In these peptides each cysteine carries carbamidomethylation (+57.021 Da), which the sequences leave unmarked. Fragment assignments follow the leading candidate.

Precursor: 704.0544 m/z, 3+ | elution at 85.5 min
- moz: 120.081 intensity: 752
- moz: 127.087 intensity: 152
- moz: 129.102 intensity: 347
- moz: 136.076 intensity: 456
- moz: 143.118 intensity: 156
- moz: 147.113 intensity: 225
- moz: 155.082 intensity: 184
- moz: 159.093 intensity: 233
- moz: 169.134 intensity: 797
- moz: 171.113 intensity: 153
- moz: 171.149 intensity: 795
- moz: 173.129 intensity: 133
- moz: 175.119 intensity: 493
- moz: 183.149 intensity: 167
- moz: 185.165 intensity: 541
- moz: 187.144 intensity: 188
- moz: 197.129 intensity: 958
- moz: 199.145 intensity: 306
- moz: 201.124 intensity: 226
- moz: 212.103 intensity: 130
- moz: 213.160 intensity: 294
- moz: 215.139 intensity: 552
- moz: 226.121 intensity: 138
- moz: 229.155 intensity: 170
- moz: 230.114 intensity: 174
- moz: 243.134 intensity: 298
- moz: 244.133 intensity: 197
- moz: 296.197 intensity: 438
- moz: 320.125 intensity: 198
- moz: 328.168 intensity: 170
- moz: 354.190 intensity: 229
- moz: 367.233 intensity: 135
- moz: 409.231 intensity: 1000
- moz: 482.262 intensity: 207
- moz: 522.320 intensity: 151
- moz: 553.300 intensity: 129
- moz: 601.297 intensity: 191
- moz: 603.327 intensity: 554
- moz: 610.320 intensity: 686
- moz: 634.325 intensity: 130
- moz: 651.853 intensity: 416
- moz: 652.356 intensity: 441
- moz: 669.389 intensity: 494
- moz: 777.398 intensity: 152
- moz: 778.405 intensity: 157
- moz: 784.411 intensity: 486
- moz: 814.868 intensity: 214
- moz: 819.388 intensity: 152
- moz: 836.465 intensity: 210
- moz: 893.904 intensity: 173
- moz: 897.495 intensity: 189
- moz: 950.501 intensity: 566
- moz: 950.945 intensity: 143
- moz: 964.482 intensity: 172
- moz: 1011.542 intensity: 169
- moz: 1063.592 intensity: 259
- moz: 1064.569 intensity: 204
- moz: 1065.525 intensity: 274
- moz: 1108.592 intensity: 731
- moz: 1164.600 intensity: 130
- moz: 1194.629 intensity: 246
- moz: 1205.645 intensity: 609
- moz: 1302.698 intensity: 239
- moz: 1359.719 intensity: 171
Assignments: [(120.081, "Imm-F"), (127.087, "GP-CO internal"), (143.118, "VA-CO internal"), (155.082, "GP internal"), (169.134, "VP-CO internal"), (171.113, "VA internal"), (171.149, "a2"), (175.119, "y1"), (197.129, "VP internal"), (199.145, "b2"), (212.103, "PN internal"), (226.121, "AGP internal"), (296.197, "b3"), (367.233, "PVVA internal"), (409.231, "y3"), (482.262, "PVVAD internal"), (522.320, "y4"), (553.300, "PVVADA internal"), (603.327, "y10++"), (634.325, "PPPNLD internal"), (651.853, "y11++"), (652.356, "y5-NH3"), (669.389, "y5"), (784.411, "y6"), (897.495, "y7"), (1011.542, "y8"), (1108.592, "y9"), (1205.645, "y10"), (1302.698, "y11"), (1359.719, "y12")]
Best hit: VVPVVADAGPPPNLDFIPHR (0.99)
PTMs: none
Formula: C98H152N26O26
Calculated monoisotopic mass: 2109.1371 Da
Share of listed intensity explained: 57%
Bonds covered: 13 of 19
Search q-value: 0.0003
Precursor neutral mass: 2109.141 Da
Order not shown by the fragments: V4-A8, P18-H19

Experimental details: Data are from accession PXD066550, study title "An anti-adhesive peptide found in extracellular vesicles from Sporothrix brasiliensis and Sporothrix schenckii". Sample source (organism): Sporothrix sp. Proteolysis was carried out with trypsin. The measurements used Orbitrap Exploris 480 as the mass spectrometer and HCD for fragmentation.